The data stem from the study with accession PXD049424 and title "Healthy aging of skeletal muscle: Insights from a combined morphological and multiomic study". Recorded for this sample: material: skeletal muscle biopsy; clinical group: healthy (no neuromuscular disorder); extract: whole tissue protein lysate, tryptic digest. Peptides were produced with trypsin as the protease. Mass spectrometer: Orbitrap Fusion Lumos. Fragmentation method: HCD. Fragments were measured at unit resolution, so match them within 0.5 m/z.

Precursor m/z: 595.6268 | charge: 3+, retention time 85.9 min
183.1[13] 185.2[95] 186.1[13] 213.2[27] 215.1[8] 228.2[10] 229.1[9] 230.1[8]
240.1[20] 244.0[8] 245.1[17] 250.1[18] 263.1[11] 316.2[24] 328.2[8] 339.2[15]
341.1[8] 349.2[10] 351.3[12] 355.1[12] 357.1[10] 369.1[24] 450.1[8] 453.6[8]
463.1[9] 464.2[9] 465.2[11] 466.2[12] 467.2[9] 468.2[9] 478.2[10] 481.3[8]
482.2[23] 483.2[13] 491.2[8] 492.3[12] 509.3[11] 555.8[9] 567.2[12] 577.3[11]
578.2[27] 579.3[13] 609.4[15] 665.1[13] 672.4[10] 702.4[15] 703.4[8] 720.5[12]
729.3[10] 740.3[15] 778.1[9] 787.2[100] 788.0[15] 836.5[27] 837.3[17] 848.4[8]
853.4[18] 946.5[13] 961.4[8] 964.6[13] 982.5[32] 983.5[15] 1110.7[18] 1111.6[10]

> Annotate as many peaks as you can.
250.1: y2
349.2: y3
478.2: y4
609.4: y5
740.3: y6
853.4: y7
982.5: y8
1110.7: y9
555.8: y9++
665.1: y11++
729.3: y12++
787.2: y13++
836.5: y14++
213.2: b2
328.2: b3
185.2: a2
983.5: y8 13C
1111.6: y9 13C

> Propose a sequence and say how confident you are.
1. LVDEAFKELMMEVCK, probability 0.99